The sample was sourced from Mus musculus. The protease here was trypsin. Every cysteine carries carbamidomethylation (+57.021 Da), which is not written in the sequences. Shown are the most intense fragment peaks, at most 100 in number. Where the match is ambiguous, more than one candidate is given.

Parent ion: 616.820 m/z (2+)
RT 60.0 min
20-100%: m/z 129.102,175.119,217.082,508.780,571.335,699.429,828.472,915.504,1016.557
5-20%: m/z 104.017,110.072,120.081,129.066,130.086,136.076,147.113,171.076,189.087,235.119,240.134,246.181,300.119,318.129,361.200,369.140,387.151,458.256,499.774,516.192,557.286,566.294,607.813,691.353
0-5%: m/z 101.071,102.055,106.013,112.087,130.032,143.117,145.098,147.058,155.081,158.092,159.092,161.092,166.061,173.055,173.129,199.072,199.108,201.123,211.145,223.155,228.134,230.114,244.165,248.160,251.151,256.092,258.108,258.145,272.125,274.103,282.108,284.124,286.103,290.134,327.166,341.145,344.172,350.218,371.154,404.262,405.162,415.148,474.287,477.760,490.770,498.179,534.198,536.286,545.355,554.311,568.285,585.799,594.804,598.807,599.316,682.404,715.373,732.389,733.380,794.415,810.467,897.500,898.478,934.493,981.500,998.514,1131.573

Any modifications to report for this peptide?
None.

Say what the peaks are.
y1 +R: 175.119
y2 +W: 361.200
y3 +L: 474.287
y4 +P: 571.335
y5 +K: 699.429
y5++: 350.218
y6 +E: 828.472
y7 +S: 915.504
y7++: 458.256
y8 +T: 1016.557
y8++: 508.780
y9 +D: 1131.573
y9++: 566.294
b2 +TD: 217.082
b3 +T: 318.129
b4 +S: 405.162
b5 +E: 534.198
y1-NH3: 158.092
y2-NH3: 344.172
y4-NH3: 554.311
y5-NH3: 682.404
y6-H2O: 810.467
y7-H2O: 897.500
y7-NH3: 898.478
y8-H2O++: 499.774
y9-H2O++: 557.286
b2-H2O: 199.072
b3-H2O: 300.119
b4-H2O: 387.151
b5-H2O: 516.192
a2: 189.087
a3: 290.134
parent-H2O++: 607.813
int PL: 211.145
int EK-H2O: 240.134
int EK: 258.145
imm(E): 102.055
imm(R-NH3): 112.087
imm(W): 159.092

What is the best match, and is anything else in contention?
{"TDTSEKPLWR": 0.90}